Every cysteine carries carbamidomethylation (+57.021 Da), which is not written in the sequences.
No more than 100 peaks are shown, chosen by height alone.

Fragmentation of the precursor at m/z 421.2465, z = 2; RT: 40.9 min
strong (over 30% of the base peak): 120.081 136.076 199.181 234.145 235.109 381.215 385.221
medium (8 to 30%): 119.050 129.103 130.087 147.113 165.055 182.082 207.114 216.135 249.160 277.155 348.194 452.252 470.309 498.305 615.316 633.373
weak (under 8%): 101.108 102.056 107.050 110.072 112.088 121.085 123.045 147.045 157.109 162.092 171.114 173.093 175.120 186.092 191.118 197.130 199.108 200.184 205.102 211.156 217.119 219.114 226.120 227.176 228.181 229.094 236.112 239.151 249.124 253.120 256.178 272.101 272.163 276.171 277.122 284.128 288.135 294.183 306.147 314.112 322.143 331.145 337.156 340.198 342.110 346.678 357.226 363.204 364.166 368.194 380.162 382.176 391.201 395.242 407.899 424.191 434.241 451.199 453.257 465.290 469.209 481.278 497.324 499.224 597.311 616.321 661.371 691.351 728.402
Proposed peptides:
1. IIYAFSK (prob. 98%)
Mods: none | Calculated mass: 840.4745 Da | Mass error: +4.6 ppm | Matched intensity: 73% | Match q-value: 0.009 | Protein: Cyclic nucleotide-binding domain-containing protein (HMPREF9195_01483, A0AA87TEU2) | Position in protein: 102-108 | Neutral mass: 840.478 Da | Residues whose order the peaks leave open: none
Annotated peaks:
136.076 Y immonium
120.081 F immonium
199.181 a2
234.145 y2
235.109 int(YA)
381.215 y3
129.103 y1-H2O
207.114 int(YA-CO)
147.113 y1
615.316 y5
452.252 y4
277.155 int(IY)
216.135 y2-H2O
130.087 y1-NH3
249.160 int(IY-CO)
348.194 int(IYA)
219.114 int(AF)
227.176 b2
728.402 y6
191.118 int(AF-CO)
382.176 int(YAF)
616.321 y5 isotope
363.204 y3-H2O
469.209 int(YAFS)
306.147 int(AFS)
121.085 F immonium isotope
434.241 y4-H2O
228.181 b2 isotope
101.108 K immonium
200.184 a2 isotope
217.119 y2-NH3
236.112 int(YA) isotope
288.135 int(AFS-H2O)
597.311 y5-H2O
453.257 y4 isotope

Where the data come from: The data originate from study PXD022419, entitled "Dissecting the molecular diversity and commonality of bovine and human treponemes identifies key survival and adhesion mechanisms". Sample details: organism: Treponema sp. T19; material: cell pellet. Protease for the digest: trypsin. Recorded on Q Exactive.